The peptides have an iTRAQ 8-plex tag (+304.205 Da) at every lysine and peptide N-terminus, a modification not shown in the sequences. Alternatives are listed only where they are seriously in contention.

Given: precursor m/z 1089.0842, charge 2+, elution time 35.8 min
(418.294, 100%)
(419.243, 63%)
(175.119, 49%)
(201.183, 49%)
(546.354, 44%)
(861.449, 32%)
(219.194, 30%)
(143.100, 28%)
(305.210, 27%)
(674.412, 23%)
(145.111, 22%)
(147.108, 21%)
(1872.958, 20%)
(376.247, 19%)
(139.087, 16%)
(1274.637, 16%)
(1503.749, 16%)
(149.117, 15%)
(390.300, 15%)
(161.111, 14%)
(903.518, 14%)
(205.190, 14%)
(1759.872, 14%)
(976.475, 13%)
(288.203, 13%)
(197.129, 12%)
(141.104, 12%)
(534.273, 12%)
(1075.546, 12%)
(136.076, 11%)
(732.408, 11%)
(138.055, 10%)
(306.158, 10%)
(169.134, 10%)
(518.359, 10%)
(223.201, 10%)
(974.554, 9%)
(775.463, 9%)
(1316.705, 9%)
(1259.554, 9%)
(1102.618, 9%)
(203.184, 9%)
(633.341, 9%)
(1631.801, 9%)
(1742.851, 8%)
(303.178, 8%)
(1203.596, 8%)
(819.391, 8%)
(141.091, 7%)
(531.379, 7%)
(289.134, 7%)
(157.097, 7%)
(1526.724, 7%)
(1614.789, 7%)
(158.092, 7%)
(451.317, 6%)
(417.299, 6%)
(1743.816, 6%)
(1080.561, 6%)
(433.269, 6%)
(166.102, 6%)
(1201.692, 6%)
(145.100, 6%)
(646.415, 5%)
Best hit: LQQTQAQVDEVVDIMR (near certain, 99%)
Precursor error: +3.4 ppm
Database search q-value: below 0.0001
Neutral mass: 2176.154 Da
Peak labels: 175.119: y1, 306.158: y2, 419.243: y3, 534.273: y4, 633.341: y5, 732.408: y6, 861.449: y7, 976.475: y8, 1075.546: y9, 1203.596: y10, 1274.637: y11, 1503.749: y13, 1631.801: y14, 1759.872: y15, 418.294: b1, 546.354: b2, 674.412: b3, 775.463: b4, 903.518: b5, 974.554: b6, 1102.618: b7, 1201.692: b8, 1316.705: b9, 158.092: y1-NH3, 289.134: y2-NH3, 1614.789: y14-NH3, 1742.851: y15-NH3, 390.300: a1, 518.359: a2, 646.415: a3, 1080.561: prec-NH3++, 305.210: intact tag

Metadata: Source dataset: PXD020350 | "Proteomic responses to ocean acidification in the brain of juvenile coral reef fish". Sample: Acanthochromis polyacanthus. enzyme=trypsin. The peptides were measured on Q Exactive HF.